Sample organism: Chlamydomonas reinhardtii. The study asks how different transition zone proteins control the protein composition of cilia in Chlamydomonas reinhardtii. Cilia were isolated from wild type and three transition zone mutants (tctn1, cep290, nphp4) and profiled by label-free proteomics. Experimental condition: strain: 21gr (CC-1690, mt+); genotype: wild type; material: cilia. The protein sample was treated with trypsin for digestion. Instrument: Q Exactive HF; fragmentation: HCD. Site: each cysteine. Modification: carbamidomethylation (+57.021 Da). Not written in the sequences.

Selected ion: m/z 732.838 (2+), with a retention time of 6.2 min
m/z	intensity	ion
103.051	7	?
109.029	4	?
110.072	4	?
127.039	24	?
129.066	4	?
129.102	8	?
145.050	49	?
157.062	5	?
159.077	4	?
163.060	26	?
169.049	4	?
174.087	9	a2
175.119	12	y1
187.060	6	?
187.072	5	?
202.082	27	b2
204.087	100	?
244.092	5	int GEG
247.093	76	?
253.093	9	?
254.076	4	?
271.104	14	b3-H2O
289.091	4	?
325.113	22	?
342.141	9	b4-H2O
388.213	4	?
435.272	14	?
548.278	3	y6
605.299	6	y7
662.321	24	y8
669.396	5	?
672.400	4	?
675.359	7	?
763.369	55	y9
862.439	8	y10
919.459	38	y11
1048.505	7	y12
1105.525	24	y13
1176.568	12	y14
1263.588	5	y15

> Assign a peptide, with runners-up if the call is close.
NSSAGEGVTGGGGATSR
Confidence: 0.99
Other contenders: none

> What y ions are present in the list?
y1, y6, y7, y8, y9, y10, y11, y12, y13, y14 and y15.

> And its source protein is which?
Uncharacterized protein (CHLRE_03g181100v5, A0A2K3DXS8), residues 451 to 467.